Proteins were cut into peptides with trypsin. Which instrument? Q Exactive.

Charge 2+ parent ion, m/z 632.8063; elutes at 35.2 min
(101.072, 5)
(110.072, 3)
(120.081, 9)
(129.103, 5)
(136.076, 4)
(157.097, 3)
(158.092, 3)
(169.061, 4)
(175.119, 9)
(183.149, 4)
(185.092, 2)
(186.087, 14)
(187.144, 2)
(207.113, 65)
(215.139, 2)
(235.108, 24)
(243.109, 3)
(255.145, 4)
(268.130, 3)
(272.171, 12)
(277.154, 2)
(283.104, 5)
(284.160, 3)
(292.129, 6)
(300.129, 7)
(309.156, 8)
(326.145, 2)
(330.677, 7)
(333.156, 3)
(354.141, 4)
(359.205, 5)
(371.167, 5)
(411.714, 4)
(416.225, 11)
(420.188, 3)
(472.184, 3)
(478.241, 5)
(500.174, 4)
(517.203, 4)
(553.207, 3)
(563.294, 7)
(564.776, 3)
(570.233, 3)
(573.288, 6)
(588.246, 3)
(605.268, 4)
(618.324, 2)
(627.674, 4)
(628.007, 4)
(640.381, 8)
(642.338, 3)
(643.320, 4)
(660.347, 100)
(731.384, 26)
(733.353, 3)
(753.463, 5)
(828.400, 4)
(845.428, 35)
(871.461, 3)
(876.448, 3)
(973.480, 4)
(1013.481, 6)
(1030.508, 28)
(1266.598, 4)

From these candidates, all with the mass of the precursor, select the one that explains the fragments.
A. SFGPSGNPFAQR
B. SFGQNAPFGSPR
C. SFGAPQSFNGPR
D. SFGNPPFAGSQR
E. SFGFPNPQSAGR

Option B: SFGQNAPFGSPR.

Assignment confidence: high
Identified fragments:
  175.119 y1+
  272.171 y2+
  359.205 y3+
  416.225 y4+
  563.294 y5+
  660.347 y6+
  330.677 y6++
  731.384 y7+
  845.428 y8+
  973.480 y9+
  1030.508 y10+
  235.108 b2+
  292.129 b3+
  420.188 b4+
  605.268 b6+
  158.092 y1-NH3+
  255.145 y2-NH3+
  642.338 y6-H2O+
  643.320 y6-NH3+
  828.400 y8-NH3+
  478.241 y9-H2O++
  1013.481 y10-NH3+
  517.203 b5-NH3+
  588.246 b6-NH3+
  207.113 a2+
  157.097 int. SP-CO
  185.092 int. SP
  186.087 int. GQ
  243.109 int. QN
  300.129 int. GQN
  333.156 int. FGQ
  371.167 int. GQNA
  101.072 immonium Q
  120.081 immonium F